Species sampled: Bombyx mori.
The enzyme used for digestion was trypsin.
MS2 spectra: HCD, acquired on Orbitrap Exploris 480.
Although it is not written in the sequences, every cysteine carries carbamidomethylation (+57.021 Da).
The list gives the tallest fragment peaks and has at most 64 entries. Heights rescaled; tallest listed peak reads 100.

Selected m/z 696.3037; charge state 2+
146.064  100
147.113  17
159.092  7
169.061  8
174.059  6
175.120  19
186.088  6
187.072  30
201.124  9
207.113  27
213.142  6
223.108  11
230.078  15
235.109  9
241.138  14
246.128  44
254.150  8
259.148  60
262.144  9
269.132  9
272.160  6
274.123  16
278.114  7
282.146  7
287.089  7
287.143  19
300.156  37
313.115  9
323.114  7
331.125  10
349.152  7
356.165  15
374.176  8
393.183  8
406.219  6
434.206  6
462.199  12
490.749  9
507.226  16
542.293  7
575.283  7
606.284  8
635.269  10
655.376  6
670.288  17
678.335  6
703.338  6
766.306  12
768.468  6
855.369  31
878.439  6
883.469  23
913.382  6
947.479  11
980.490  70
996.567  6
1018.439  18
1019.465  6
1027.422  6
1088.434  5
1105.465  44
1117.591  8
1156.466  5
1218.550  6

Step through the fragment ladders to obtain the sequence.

The neutral mass of the precursor (m/z 696.3037, 2+) is 1390.593 Da.

y series | from C-terminus | start H2O + H+ (19.018):
y1 147.113: +128.095 = K
y2 262.144: +115.031 = D
y3 393.183: +131.039 = M
y4 507.226: +114.043 = N
y5 670.288: +163.062 = Y
y7 855.369: +185.081 = maybe A + N, or G + Q; order not shown
y8 1018.439: +163.070 = Y
y9 1105.465: +87.026 = S
y10 1218.550: +113.085 = L/I
MH+ exceeds the last y ion by 173.05, corresponding to M(+15.99) with the terminal +26.02

Here is the b series, read from the N-terminus and starting from a proton (1.007):
b1 174.059: +173.052 = M(+15.99) with the terminal +26.02
b2 287.143: +113.084 = L/I
b3 374.176: +87.033 = S

Combined: [Delta:H(2)C(2)]-M[Oxidation]LSY{185.081}YNMDK. These steps give only the mass of each gap. Leu and Ile weigh the same, so both are written L.

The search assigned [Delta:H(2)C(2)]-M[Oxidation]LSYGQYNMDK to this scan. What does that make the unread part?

Gap 185.081 -> GQ (185.080)
Peptide mass: 1390.590 Da (calculated).

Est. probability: 90%
Annotated peaks: a1 at 146.064, y1 at 147.113, b1 at 174.059, int GQ at 186.088, int LS at 201.124, a2 at 259.148, y2 at 262.144, b2-H2O at 269.132, int YN at 278.114, b2 at 287.143, int YGQ at 349.152, b3-H2O at 356.165, b3 at 374.176, y3 at 393.183, y4 at 507.226, y5 at 670.288, y7 at 855.369, y8 at 1018.439, y9-NH3 at 1088.434, y9 at 1105.465, y10 at 1218.550